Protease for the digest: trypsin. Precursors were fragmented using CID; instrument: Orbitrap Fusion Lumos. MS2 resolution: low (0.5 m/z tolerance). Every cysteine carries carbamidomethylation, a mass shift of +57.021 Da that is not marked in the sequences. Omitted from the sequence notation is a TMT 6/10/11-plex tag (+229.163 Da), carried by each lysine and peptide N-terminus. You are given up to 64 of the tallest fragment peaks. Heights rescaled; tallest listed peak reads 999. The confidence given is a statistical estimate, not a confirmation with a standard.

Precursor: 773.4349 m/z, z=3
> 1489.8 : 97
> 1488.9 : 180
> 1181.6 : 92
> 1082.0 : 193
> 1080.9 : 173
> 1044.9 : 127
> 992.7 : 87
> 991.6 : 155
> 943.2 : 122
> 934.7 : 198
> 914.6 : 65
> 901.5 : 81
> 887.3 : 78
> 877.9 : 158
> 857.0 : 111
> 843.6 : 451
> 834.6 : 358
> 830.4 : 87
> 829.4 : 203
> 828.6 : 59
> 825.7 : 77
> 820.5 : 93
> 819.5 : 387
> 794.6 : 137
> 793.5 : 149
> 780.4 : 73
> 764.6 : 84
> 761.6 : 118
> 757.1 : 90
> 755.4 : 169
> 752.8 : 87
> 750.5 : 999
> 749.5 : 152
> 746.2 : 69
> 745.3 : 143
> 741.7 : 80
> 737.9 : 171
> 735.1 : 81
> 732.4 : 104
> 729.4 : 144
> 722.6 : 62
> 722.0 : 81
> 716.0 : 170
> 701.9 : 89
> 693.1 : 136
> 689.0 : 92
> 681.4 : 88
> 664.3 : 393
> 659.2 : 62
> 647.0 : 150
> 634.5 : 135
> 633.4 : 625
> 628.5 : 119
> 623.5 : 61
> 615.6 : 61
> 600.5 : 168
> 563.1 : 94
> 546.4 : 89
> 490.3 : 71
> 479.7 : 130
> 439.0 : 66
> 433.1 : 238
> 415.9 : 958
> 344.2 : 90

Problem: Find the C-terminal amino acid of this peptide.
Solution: Lysine, K.

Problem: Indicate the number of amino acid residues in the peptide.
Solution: Number of residues: 18.

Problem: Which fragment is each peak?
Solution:
- 415.9: b4^2
- 433.1: y2
- 479.7: b6^2
- 546.4: y3
- 600.5: b9^2
- 615.6: y4-18
- 623.5: y11-18^2
- 633.4: y4
- 634.5: y4 13C
- 664.3: b10^2
- 681.4: y12^2
- 693.1: b11^2
- 732.4: y5
- 741.7: b12-18^2
- 745.3: y14^2
- 750.5: b12^2
- 819.5: y6
- 820.5: y6 13C
- 834.6: b14-18^2
- 843.6: b14^2
- 887.3: b15^2
- 901.5: b5
- 934.7: y7 or b16-18^2
- 991.6: y8
- 992.7: y8 13C
- 1488.9: y14
- 1489.8: y14 13C

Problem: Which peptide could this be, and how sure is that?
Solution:
* GKADAGPSGQGDSVSIGK (near certain, 99%)

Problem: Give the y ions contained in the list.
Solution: y2, y3, y4, y5, y6, y8, y12 and y14.

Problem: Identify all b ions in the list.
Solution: b4, b5, b6, b9, b10, b11, b12, b14 and b15.

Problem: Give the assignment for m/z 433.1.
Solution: Ion y2 is the peak at m/z 433.1: the last 2 residues (GK), charge 1+.